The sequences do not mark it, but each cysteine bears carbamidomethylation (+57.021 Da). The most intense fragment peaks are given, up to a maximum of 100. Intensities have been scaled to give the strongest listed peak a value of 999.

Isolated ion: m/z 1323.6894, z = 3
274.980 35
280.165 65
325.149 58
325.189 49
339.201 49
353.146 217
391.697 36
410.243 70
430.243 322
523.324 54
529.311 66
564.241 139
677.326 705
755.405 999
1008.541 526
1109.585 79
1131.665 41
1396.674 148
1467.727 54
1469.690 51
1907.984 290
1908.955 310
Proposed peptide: (-17.03)-QPGSPNIPIQAIGLSLYESLPETLAGTETPGVPEVPGTR
Probability: 90%
Modifications: cyclisation to pyroglutamate on the N-terminus
Calculated monoisotopic mass: 3968.0419 Da
Share of listed intensity explained: 84%
Cleavages seen: 10 of 38
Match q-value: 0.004
Precursor neutral mass: 3968.046 Da
Order taken from the database: Q1-S4, P5-N6, P8-L20, P21-L24, A25-E28, P30-V32, P33-E34, P36-R39
Matched peaks: {"325.149": "a4", "325.189": "internal PNI", "339.201": "internal PIQ", "353.146": "b4", "410.243": "internal PIQA", "430.243": "y4", "523.324": "internal PIQAI", "529.311": "y5", "564.241": "b6", "677.326": "b7", "755.405": "y7", "1008.541": "y10", "1109.585": "y11", "1467.727": "y15", "1907.984": "y19"}

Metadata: Sample: Verticillium dahliae JR2. The study characterises the four velvet proteins of the plant-pathogenic fungus Verticillium dahliae (Vel1, Vel2, Vel3, Vos1) in development, secondary metabolism and tomato infection. For the proteomics part, GFP-tagged velvet proteins were affinity-purified from vegetative mycelium with GFP-Trap beads and compared with free GFP and wild-type controls to find interaction partners. Recorded for this sample: strain: JR2; material: mycelium; medium: potato dextrose medium; time: 72 h growth; extract: GFP-Trap affinity pull-down. Proteins were cut into peptides with trypsin. Recorded on Q Exactive HF. Note that fragments of known charge are reported as if singly charged.